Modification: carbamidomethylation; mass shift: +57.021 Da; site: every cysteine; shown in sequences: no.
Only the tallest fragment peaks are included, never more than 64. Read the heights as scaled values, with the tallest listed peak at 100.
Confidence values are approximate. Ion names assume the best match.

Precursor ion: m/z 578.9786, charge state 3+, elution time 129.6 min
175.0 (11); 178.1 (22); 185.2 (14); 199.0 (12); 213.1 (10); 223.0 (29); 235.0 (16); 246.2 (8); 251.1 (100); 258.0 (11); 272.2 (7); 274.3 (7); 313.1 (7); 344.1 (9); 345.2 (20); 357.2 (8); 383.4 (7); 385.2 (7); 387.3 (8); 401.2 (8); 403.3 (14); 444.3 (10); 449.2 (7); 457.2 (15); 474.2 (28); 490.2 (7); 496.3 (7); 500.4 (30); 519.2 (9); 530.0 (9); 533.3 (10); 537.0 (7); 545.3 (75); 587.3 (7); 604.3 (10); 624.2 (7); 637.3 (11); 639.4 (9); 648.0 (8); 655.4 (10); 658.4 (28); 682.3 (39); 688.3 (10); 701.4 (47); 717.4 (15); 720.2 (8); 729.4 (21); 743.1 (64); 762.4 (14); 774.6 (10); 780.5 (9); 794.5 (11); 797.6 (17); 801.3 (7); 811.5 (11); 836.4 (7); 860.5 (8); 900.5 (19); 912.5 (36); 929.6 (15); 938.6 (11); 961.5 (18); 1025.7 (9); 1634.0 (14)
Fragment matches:
251.1 → b_2
545.3 → b_5-H2O
743.1 → y_12^2
682.3 → a_6
912.5 → y_7
500.4 → y_4
797.6 → y_6
403.3 → b_7-H2O^2
175.0 → y_1
637.3 → y_5 or y_10^2
938.6 → b_8
444.3 → b_4-H2O
1025.7 → y_8
387.3 → y_3
587.3 → y_9^2
274.3 → y_2
Leading candidate: HLPNTFLDCHLIVR
Chance of being right: 99%
Mods: only the fixed ones | Elemental formula: C78H123N23O20S | Calculated mass: 1733.9035 Da | Precursor mass error: +6.0 ppm | Bonds covered: 9 of 13 | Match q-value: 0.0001 | Order not fixed by the main ion series: H1-L2, P3-T5, C9-H10

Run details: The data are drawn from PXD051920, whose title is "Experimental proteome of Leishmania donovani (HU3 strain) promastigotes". The sample was sourced from Leishmania donovani. Deep proteome profiling of Leishmania donovani HU3 promastigotes used for proteogenomic re-annotation of the genome, including new protein-coding genes, N-terminal extensions and post-translational modifications. A single cultured sample was digested by different procedures (S-Trap or in-gel, trypsin or chymotrypsin) and analysed by LC-MS/MS; there are no experimental groups. The sample: strain: HU3; material: promastigote cells; time: mid-logarithmic growth phase; medium: RPMI with 10% fetal bovine serum and hemin. Proteins were proteolysed with trypsin. The mass spectrometer was LTQ Orbitrap Velos. Fragment masses are of low resolution, good to about 0.5 m/z.